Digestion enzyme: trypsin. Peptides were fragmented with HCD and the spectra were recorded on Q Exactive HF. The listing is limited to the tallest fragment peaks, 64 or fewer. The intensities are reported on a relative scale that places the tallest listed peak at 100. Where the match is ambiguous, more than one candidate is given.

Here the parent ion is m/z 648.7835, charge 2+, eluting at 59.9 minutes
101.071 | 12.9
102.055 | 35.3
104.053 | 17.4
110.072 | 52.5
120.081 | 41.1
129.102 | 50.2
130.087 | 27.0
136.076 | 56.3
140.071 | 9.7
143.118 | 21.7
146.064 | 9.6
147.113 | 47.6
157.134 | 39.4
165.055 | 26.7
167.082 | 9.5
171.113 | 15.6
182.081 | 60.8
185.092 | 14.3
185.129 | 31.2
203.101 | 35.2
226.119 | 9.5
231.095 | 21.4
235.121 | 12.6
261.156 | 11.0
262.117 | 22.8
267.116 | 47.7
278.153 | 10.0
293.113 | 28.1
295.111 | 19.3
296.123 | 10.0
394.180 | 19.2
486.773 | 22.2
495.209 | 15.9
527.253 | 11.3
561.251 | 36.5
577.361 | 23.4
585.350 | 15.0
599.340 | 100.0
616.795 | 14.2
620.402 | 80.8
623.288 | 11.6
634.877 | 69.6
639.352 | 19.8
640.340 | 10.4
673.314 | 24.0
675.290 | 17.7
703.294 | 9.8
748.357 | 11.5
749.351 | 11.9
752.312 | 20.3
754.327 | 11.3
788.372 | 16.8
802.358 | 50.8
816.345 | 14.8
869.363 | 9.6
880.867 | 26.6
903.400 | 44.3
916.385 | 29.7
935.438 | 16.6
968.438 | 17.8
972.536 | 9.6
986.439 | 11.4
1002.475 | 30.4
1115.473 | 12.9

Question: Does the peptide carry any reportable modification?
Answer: No, there is none to report.

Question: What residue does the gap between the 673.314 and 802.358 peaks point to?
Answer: gap=129.044; residue=glutamate (E); residue mass=129.043

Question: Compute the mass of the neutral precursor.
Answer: 1295.552 Da, obtained as 2 × (m/z − 1.00728).

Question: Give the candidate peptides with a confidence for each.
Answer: {"VAMSHFEPSEY": 0.99}

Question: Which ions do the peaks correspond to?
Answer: 102.055 = Imm-E | 104.053 = Imm-M | 110.072 = Imm-H | 120.081 = Imm-F | 136.076 = Imm-Y | 143.118 = a2 | 171.113 = b2 | 182.081 = y1 | 293.113 = y2-H2O | 495.209 = y4 | 673.314 = b6 | 802.358 = b7 | 968.438 = b9-H2O | 986.439 = b9

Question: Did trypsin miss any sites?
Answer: There are none.

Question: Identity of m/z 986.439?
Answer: Ion: b9. m/z: 986.439. Corresponds to the first 9 residues (VAMSHFEPS), charge 1+.